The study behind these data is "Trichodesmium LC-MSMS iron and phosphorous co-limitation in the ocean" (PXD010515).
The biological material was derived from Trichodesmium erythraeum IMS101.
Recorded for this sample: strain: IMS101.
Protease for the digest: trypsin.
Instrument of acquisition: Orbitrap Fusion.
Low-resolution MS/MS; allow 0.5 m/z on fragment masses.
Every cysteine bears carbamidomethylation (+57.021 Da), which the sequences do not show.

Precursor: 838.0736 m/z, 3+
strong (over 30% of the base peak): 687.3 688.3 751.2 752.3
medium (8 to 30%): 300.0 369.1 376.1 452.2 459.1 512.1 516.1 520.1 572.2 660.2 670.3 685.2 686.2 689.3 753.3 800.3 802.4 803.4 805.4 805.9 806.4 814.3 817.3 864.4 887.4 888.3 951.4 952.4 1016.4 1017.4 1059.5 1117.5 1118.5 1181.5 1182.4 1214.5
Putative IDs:
  SKQDLIEMEGTVTESLPNAM(ox)FR	very likely, 90%
Chemical formula: C106H174N28O38S2 | Error: +0.2 ppm | Share of listed intensity explained: 39% | Cleavages seen: 8 of 21 | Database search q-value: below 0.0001 | Precursor neutral mass: 2511.199 Da | Stretches of unproven order: S1-D4, M8-V12, T13-E14, P17-R22
Peaks accounted for: 376.1 y6^2, 459.1 b4, 572.2 b5, 685.2 b6, 686.2 b6+i, 751.2 y6, 752.3 y6+i, 814.3 b7, 864.4 y7, 951.4 y8, 952.4 y8+i, 1181.5 y10, 1182.4 y10+i, 1214.5 b11-H2O